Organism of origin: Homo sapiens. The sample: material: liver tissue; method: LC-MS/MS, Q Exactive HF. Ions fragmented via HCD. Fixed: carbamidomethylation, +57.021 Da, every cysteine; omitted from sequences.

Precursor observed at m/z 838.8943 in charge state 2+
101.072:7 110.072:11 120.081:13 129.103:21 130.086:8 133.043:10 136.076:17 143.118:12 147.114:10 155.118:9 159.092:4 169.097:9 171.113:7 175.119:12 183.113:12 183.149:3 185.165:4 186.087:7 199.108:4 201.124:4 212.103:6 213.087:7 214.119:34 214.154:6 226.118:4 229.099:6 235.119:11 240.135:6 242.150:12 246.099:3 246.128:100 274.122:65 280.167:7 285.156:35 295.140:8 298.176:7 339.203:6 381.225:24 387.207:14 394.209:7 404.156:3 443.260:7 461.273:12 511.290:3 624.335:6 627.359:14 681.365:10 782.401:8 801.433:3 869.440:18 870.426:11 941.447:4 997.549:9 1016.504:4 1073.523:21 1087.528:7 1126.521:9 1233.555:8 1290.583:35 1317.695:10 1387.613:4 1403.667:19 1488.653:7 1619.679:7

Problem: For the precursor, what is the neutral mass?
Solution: Take the m/z, subtract 1.00728, multiply what remains by 2, and you get 1675.774 Da.

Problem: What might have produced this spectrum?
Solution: CLIGCGFSTGYGSAVK [firm]

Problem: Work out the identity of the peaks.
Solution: 120.081: F immonium; 129.103: y1-H2O; 130.086: y1-NH3; 133.043: a1; 136.076: Y immonium; 143.118: internal-IG-CO; 147.114: y1; 171.113: internal-IG; 246.128: a2; 274.122: b2; 387.207: b3; 443.260: y5-H2O; 461.273: y5; 624.335: y6; 681.365: y7; 782.401: y8; 869.440: y9; 1016.504: y10; 1073.523: y11; 1233.555: y12; 1290.583: y13; 1403.667: y14